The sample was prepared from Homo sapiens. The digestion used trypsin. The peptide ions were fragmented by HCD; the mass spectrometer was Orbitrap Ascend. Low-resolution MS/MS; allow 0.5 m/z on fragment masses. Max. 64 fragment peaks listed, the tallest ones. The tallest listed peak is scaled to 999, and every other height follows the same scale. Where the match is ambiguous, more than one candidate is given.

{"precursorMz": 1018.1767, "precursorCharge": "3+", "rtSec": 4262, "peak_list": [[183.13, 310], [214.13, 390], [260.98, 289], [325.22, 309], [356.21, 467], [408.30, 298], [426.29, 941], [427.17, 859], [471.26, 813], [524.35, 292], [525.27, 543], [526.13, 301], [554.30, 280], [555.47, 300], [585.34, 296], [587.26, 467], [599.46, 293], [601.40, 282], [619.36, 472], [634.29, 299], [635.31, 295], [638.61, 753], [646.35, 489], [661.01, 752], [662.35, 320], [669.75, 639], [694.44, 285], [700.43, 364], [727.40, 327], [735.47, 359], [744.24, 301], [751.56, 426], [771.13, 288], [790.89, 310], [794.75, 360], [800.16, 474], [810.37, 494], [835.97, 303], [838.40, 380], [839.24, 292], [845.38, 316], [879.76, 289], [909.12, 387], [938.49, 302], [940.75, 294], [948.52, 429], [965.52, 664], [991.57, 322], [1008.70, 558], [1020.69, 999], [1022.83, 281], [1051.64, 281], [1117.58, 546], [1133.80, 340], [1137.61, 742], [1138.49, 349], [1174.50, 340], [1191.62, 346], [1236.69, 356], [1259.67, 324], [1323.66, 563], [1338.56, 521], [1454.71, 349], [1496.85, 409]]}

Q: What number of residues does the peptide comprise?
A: Peptide length = 27 residues.

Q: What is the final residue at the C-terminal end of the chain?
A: Lysine, K.

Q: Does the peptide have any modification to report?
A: Modified: yes (a heavy SILAC label on K27).

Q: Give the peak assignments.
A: {"325.22": "y3", "408.30": "y4-H2O", "426.29": "y4", "525.27": "y5", "638.61": "y6", "669.75": "b12 2+", "694.44": "b6", "735.47": "b13 2+", "751.56": "y7", "800.16": "b14 2+", "909.12": "b16 2+", "965.52": "b9", "1008.70": "y9", "1022.83": "b18 2+", "1137.61": "y10", "1138.49": "y10 isotope", "1191.62": "b11", "1236.69": "y11", "1323.66": "y12", "1338.56": "b12", "1454.71": "y13"}

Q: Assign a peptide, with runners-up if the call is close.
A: QFAPIHAEAPEFMEMSVEQEILVTGIK[Label:13C(6)15N(2)]
Estimated confidence: 0.98
Competing matches: nothing close

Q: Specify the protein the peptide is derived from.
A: ATP synthase F(1) complex subunit beta, mitochondrial (ATP5F1B, P06576), residues 162 to 188.

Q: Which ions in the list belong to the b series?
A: b6, b9, b11, b12, b13, b14, b16 and b18.

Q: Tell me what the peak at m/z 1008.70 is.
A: What appears at m/z 1008.70 is y9, namely the last 9 residues (QEILVTGIK), charge 1+.

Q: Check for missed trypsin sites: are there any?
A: There are none.